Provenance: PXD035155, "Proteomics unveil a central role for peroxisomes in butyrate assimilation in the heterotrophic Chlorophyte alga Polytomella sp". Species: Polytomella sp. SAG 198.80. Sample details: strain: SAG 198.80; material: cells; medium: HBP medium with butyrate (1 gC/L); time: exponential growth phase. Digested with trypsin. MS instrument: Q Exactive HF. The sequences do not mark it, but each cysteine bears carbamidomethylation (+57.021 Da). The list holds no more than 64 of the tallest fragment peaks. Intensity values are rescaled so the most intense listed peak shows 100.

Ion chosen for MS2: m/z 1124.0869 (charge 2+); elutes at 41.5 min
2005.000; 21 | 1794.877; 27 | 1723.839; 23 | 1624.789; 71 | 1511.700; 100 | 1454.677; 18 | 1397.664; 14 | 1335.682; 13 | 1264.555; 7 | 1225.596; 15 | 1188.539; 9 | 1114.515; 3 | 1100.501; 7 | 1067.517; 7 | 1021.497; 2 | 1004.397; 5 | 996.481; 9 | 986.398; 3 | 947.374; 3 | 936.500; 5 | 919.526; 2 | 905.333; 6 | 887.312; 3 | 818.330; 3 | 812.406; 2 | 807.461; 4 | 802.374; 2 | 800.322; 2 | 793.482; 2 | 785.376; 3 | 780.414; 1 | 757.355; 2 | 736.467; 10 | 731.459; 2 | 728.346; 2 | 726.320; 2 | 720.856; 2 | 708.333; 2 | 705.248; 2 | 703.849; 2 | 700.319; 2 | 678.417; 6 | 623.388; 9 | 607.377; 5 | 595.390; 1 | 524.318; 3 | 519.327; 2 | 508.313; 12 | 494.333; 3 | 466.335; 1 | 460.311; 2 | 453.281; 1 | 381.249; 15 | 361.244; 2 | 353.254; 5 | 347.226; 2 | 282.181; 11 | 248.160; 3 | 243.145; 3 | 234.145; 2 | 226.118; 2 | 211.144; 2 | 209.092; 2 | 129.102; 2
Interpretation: NKPIAVIGGGDSAMEEAVFLTK - 99%
Molecular formula: C99H163N25O32S | Cleavages seen: 15 of 21 | Protein: Thioredoxin reductase (PPAR00522_LOCUS14287, A0A7S0V3V0) | Position in protein: 156-177 | Neutral mass: 2246.159 Da | Order not fixed by the main ion series: N1-K2, P3-I4, G10-D11, S12-M14, T21-K22
Identified fragments: y2 at 248.160 | y3 at 361.244 | y4 at 508.313 | y5 at 607.377 | y6 at 678.417 | y7 at 807.461 | y8 at 936.500 | y11 at 1225.596 | y13 at 1397.664 | y14 at 1454.677 | y15 at 1511.700 | y16 at 1624.789 | y17 at 1723.839 | y18 at 1794.877 | y20 at 2005.000 | b2 at 243.145 | b4 at 453.281 | b5 at 524.318 | b6 at 623.388 | b7 at 736.467 | b8 at 793.482 | b15 2+ at 720.856 | b16 2+ at 785.376 | y1-H2O at 129.102 | b2-NH3 at 226.118 | a6 at 595.390 | int. PI at 211.144 | int. PIA at 282.181 | int. PIAV at 381.249 | int. PIAVI at 494.333